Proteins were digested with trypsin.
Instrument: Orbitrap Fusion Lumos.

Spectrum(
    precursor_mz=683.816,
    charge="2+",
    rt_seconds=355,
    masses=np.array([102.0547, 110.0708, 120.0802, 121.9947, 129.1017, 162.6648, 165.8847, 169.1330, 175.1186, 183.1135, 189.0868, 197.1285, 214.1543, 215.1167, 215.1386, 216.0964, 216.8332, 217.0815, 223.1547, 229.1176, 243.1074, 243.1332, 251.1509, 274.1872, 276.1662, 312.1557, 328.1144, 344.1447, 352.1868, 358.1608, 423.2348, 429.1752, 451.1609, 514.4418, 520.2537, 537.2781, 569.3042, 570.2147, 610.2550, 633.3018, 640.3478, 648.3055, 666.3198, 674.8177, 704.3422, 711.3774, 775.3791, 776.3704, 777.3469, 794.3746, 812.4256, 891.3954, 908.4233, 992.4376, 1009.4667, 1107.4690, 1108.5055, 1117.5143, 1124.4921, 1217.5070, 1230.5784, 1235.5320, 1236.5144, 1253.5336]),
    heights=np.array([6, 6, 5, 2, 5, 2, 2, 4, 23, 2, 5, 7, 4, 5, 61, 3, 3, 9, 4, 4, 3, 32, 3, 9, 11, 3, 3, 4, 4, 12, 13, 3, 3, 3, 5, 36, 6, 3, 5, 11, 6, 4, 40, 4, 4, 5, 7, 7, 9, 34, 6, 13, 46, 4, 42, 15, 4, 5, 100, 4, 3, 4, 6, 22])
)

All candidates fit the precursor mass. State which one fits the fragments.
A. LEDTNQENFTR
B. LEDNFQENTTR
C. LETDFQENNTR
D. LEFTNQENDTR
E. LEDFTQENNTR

Chosen: A (LEDTNQENFTR).

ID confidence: firm, 99%
Assigned peaks:
1124.49: y9
215.14: a2
908.42: y7
1009.47: y8
666.32: y5
537.28: y4
794.37: y6
243.13: b2
175.12: y1
1253.53: y10
1107.47: y9-NH3
891.40: y7-NH3
423.23: y3
358.16: b3
276.17: y2
777.35: y6-NH3
217.08: internal-DT
776.37: y6-H2O
102.05: Imm-E
1236.51: y10-NH3
120.08: Imm-F
520.25: y4-NH3
189.09: internal-DT-CO
1235.53: y10-H2O
992.44: y8-NH3
648.31: y5-H2O
243.11: internal-NQ
216.10: internal-TN